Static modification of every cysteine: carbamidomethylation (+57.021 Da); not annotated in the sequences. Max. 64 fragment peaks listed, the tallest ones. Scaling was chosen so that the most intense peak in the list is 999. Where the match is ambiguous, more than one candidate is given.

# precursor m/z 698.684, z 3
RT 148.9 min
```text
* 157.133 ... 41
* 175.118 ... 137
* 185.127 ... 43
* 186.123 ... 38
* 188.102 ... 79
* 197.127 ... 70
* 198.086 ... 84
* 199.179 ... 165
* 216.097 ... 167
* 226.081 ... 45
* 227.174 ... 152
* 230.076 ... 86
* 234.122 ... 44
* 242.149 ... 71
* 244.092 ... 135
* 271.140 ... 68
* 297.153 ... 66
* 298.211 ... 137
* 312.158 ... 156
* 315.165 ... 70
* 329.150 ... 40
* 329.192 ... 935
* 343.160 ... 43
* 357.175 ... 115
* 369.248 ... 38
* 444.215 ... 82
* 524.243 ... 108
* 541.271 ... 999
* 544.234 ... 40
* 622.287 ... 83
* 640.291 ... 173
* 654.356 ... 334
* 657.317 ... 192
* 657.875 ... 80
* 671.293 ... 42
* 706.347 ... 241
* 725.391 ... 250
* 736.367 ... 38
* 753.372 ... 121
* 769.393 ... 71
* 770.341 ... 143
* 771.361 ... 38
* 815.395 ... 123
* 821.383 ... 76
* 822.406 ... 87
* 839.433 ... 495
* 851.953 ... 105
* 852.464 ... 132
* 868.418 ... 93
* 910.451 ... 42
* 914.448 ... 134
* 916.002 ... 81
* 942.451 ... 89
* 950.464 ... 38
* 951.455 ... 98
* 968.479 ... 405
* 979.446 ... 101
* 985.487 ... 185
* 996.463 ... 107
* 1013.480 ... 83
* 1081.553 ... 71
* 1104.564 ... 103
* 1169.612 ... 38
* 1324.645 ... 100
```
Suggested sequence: NTVDNLLDQLENALPDGPR
Assignment confidence: 99%
Formula: C88H144N26O33
Monoisotopic mass: 2093.0389 Da
Intensity explained: 73%
Organism: Mytilus edulis
Observed mass: 2093.030 Da
Order taken from the database: N1-T2, D4-N5, D8-Q9, G17-P18
What each peak is:
ion	m/z
int. AL-CO	157.133
y1	175.118
int. AL	185.127
a2	188.102
b2-H2O	198.086
int. LL-CO	199.179
b2	216.097
int. LL	227.174
int. DN	230.076
int. QL	242.149
int. DQ	244.092
y5²⁺	271.140
b3-H2O	297.153
b3	315.165
y3	329.192
int. DNL	343.160
int. LDQ	357.175
y4	444.215
y5-NH3	524.243
y5	541.271
b5	544.234
b6-NH3	640.291
y6	654.356
b6	657.317
y7	725.391
b7-NH3	753.372
y8-NH3	822.406
y8	839.433
y9-H2O	950.464
y9-NH3	951.455
y9	968.479
a9	985.487
b9-NH3	996.463
b9	1013.480
y10	1081.553
y12	1324.645

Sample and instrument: Sample: Mytilus edulis. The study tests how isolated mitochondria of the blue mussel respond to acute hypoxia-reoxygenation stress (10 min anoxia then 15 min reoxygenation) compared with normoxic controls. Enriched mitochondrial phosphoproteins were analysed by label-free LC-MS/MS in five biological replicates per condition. Conditions of this sample: material: digestive gland mitochondria; extract: phosphoprotein enrichment; treatment: normoxic control. For digestion, trypsin was used. These spectra were measured on Q Exactive.